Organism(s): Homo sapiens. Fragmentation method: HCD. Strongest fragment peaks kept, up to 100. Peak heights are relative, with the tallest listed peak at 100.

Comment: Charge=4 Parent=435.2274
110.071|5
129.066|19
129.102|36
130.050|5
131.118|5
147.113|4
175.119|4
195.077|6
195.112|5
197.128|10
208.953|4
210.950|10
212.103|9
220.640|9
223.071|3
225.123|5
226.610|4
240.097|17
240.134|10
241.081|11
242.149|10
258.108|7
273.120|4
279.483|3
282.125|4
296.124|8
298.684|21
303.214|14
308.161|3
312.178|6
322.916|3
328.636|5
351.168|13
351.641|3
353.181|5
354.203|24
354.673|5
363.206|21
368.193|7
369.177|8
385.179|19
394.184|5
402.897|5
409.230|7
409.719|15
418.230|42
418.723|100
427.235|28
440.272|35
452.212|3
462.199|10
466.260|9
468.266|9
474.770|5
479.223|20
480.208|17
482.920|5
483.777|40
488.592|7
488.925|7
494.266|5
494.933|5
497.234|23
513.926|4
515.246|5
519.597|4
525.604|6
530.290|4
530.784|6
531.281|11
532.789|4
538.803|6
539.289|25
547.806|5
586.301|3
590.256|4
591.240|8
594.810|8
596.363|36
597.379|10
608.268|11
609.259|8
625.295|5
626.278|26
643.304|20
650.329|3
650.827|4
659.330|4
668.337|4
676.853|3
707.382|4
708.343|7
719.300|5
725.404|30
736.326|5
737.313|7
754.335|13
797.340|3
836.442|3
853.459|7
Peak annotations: 147.113 = y1, 303.214 = y2, 440.272 = y3, 220.640 = y3(2+), 596.363 = y5, 298.684 = y5(2+), 725.404 = y6, 363.206 = y6(2+), 853.459 = y7, 427.235 = y7(2+), 483.777 = y8(2+), 547.806 = y9(2+), 676.853 = y11(2+), 494.266 = y12(3+), 258.108 = b2, 515.246 = b4, 129.102 = y1-18, 354.203 = y6-18(2+), 836.442 = y7-17, 418.230 = y7-18(2+), 418.723 = y7-17(2+), 474.770 = y8-18(2+), 538.803 = y9-18(2+), 539.289 = y9-17(2+), 668.337 = y11-17(2+), 240.097 = b2-18, 241.081 = b2-17, 368.193 = b3-18, 369.177 = b3-17, 497.234 = b4-18, 626.278 = b5-18, 754.335 = b6-18, 242.149 = internal QL, 110.071 = immonium H
Best match: EQKEEQLQEGVHRK
Probability: 0.99
Calculated monoisotopic mass: 1736.8806 Da; Mass error: -0.0 ppm; Intensity explained: 58%; Bonds covered: 11 of 13; Neutral mass: 1736.880 Da